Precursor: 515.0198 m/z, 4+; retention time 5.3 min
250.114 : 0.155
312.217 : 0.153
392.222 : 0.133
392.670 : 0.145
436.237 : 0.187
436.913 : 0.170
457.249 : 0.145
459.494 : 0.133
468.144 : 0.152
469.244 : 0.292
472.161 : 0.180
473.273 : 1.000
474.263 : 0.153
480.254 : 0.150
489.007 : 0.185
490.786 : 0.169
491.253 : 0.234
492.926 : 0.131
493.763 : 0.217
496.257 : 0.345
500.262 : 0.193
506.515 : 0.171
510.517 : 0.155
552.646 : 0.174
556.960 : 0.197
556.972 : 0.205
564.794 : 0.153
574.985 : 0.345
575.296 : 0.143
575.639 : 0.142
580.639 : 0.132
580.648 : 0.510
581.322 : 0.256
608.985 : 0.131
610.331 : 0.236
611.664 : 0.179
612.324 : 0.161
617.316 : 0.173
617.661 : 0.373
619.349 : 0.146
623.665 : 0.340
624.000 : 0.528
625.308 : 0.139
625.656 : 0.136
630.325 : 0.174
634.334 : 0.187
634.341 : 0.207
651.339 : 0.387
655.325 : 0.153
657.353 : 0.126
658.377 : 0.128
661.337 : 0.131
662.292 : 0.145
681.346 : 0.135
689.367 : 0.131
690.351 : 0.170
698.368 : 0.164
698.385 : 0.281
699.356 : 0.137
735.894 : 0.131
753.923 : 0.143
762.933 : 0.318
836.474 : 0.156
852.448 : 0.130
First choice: STESEKSAKEKELHPKTQ (99%)
Explained intensity: 32% | Bonds covered: 10 of 17 | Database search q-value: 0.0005 | Observed mass: 2056.050 Da | Order not shown by the fragments: S4-K6, K9-E10, E12-L13, P15-Q18
Matched peaks:
  473.273 y4
  610.331 y5
  852.448 y7
  490.786 y8++
  619.349 y10++
  436.913 y11+++
  698.385 y12++
  580.648 y15+++
  623.665 y16+++
  657.353 y17+++
  662.292 b6
  689.367 y12-H2O++
  753.923 y13-NH3++
  510.517 precursor-H2O++++
  624.000 y16+++ isotope

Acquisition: The sample material stems from Mus musculus. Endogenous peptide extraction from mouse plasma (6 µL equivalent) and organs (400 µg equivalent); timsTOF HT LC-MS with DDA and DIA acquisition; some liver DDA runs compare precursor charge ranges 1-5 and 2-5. Sample details: material: liver; extract: endogenous peptide extract. Measurement was carried out with no protease digestion. Acquisition instrument: timsTOF HT.